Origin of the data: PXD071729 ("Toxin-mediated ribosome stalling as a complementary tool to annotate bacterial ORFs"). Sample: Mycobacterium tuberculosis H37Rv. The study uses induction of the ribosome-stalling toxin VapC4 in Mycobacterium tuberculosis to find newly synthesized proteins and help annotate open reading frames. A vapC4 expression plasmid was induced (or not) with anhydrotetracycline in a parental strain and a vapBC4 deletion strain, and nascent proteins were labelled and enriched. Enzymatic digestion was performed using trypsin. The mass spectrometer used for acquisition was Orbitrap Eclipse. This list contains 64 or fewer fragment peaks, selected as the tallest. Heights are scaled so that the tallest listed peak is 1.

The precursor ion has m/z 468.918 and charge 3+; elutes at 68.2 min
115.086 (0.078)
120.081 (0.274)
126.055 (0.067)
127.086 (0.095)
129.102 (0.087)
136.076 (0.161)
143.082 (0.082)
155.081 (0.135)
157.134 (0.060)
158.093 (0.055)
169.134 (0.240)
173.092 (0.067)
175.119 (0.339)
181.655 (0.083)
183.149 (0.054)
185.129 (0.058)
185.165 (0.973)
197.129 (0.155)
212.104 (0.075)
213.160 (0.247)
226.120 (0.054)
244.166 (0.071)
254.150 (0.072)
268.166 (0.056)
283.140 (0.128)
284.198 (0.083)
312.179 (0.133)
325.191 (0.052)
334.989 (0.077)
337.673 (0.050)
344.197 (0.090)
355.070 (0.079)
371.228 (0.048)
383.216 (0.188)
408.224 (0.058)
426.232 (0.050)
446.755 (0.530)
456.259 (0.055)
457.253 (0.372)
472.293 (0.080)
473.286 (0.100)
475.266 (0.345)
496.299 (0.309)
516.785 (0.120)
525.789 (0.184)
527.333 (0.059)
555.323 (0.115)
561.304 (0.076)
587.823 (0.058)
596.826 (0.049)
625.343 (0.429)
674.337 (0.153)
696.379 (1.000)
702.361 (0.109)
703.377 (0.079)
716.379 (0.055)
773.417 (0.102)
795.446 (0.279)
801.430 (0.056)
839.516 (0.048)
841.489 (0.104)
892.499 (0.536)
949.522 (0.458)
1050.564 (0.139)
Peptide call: RGELVM[+15.9949]VFPGGAR
ID confidence: 90%
Intensity explained: 14%
Cleavages seen: 6 of 12
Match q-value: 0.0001
From protein: Probable membrane protein (Rv1920, O53962)
Protein positions: 125-137
Organism: Mycobacterium tuberculosis
Measured neutral mass: 1403.732 Da
Residues whose order the peaks leave open: R1-L4, P9-A12
Fragment ions: 175.119 = y(1), 457.253 = y(5), 703.377 = y(7), 456.259 = b(4), 555.323 = b(5), 702.361 = b(6), 801.430 = b(7), 158.093 = y(1)-NH3, 527.333 = a(5), 120.081 = imm F
Likely co-fragmented peptide: VIAATGPVAELAHR [z=3] - 213.160 = b(2), 284.198 = b(3), 312.179 = y(2), 383.216 = y(3), 496.299 = y(4), 625.343 = y(5), 696.379 = y(6), 795.446 = y(7), 892.499 = y(8), 949.522 = y(9), 1050.564 = y(10)